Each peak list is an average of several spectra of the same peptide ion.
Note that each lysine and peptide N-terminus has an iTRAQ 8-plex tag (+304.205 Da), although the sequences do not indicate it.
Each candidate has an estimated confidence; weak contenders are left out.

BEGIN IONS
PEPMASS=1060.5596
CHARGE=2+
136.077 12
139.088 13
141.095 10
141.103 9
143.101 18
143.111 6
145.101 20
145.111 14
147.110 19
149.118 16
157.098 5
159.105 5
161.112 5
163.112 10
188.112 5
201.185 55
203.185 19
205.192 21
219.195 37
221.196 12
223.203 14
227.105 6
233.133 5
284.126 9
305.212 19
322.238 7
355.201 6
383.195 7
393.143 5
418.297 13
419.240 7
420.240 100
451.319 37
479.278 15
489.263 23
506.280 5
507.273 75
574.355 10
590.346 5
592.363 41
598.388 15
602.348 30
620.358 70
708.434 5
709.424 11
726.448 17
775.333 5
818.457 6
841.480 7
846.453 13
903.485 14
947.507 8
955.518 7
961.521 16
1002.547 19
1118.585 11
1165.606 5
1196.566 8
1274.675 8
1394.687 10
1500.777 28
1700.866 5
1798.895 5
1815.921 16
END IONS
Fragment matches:
- imm(Y), 136.077
- int GV, 157.098
- int PE, 227.105
- int PEG, 284.126
- tag ion, 305.212
- int PEGV, 383.195
- int YND, 393.143
- b1, 420.240
- y1, 451.319
- a2, 479.278
- b2-H2O, 489.263
- b2, 507.273
- a3, 592.363
- y2, 598.388
- b3-H2O, 602.348
- b3, 620.358
- y3-H2O, 708.434
- y3-NH3, 709.424
- y3, 726.448
- a5, 818.457
- y4, 841.480
- b5, 846.453
- b6, 903.485
- y5, 955.518
- b7, 1002.547
- y6, 1118.585
- b8, 1165.606
- y8, 1274.675
- b10, 1394.687
- y10, 1500.777
- y12, 1700.866
First choice: DSLPEGVYNDQFK
Match probability: 0.99
Modifications: only the fixed ones | Cleavages seen: 11 of 12 | Source protein: Lysine--tRNA ligase, heat inducible (lysU, P0A8N5) | Protein positions: 102-114 | Taxon: Escherichia coli

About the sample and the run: Taxonomy: Escherichia coli. The data were collected using HCD fragmentation.